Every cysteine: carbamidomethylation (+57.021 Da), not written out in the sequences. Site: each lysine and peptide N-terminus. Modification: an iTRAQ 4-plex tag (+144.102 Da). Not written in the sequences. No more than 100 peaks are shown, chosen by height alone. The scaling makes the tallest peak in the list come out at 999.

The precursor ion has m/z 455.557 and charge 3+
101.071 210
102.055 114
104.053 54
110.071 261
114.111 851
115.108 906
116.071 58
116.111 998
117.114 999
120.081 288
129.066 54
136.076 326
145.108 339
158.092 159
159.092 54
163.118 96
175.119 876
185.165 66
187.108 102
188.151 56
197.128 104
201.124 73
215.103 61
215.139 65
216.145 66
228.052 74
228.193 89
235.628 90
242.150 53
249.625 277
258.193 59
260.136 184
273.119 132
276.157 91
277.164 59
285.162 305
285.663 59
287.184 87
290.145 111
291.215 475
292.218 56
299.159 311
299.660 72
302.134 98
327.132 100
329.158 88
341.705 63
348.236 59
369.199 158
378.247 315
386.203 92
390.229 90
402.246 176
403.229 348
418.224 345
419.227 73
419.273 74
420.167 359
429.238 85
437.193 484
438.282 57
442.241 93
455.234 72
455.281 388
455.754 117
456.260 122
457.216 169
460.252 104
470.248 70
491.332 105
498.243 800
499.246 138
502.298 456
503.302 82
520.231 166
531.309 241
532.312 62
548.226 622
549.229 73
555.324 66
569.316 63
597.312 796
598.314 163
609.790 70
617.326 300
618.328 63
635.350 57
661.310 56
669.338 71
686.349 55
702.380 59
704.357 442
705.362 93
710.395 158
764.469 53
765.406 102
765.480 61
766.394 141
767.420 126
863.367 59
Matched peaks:
101.071,Q immonium
114.111,reporter ion
115.108,reporter ion
116.111,reporter ion
117.114,reporter ion
145.108,intact tag
158.092,y1-17
175.119,y1
260.136,b1
273.119,y2-17
290.145,y2
302.134,int(SDV)
386.203,y3-17
403.229,y3
420.167,b2
502.298,y4
503.302,y4 iso1
520.231,a3
548.226,b3
549.229,b3 iso1
617.326,y5
618.328,y5 iso1
661.310,b4
686.349,y6-18
704.357,y6
705.362,y6 iso1
863.367,b6
Peptide: N(+0.98)CQLSDVLDR, 99%
Molecular formula: C52[13C]3H93N16[15N]O21S
Monoisotopic mass: 1363.6524 Da
Bonds covered: 9 of 9
Source protein: Lysozyme-like protein 4 (Lyzl4, Q9D925)
Organism: Mus musculus
Observed mass: 1363.649 Da
Order taken from the database: none

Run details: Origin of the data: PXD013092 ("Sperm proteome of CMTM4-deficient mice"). The sample analysed here came from Mus musculus. Experimental condition: material: sperm; itraq mix: Cmtm4 knockout and wild type. The proteins underwent trypsin digestion. Instrument used: Q Exactive.